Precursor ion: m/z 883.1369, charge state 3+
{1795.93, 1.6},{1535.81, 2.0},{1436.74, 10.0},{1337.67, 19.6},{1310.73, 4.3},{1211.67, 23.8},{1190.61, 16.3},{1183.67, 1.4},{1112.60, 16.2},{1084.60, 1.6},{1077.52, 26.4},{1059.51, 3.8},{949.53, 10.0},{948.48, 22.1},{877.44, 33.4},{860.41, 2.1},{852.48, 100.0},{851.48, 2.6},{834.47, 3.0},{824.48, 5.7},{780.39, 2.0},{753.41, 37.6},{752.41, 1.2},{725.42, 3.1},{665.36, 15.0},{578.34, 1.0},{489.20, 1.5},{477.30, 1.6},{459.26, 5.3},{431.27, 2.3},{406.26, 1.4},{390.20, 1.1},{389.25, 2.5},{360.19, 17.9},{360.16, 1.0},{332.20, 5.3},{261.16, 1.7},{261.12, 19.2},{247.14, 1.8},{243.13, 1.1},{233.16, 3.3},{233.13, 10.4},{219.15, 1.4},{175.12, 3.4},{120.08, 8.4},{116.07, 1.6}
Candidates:
* [TMTpro]-TAEFVPYVVFIEAPDFETLR - 99%
PTMs: a TMTpro tag on the N-terminus | Monoisotopic mass: 2646.3906 Da | Matched intensity: 97% | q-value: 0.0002 | Neutral mass: 2646.389 Da
Fragment assignments: F immonium at 120.08, y1 at 175.12, int. FV-CO at 219.15, int. PY-CO at 233.13, int. FI-CO at 233.16, int. IE at 243.13, int. FV at 247.14, int. PY at 261.12, int. FI at 261.16, int. PDF at 360.16, int. VPY at 360.19, y3 at 389.25, int. FIE at 390.20, b1 at 406.26, int. VPYV at 459.26, b2 at 477.30, int. PDFE at 489.20, y5 at 665.36, a4 at 725.42, b4 at 753.41, y6 at 780.39, a5 at 824.48, b5-H2O at 834.47, b5 at 852.48, y7-NH3 at 860.41, y7 at 877.44, y8 at 948.48, b6 at 949.53, y9-H2O at 1059.51, y9 at 1077.52, a7 at 1084.60, b7 at 1112.60, a8 at 1183.67, y10 at 1190.61, b8 at 1211.67, b9 at 1310.73, y11 at 1337.67, y12 at 1436.74, y13 at 1535.81, y15 at 1795.93

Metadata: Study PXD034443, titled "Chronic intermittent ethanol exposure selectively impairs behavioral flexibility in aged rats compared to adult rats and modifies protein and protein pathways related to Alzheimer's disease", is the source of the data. The sample was obtained from Rattus norvegicus. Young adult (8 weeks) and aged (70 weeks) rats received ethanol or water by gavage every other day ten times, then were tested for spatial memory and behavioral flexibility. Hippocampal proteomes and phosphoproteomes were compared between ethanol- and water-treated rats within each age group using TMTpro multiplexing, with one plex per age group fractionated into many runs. Experimental condition: material: hippocampus; time: aged (70 weeks old at start); tmt mix: ethanol gavage and water gavage rats; fraction: 4. Proteins were cut into peptides with trypsin. Data were collected on Q Exactive HF.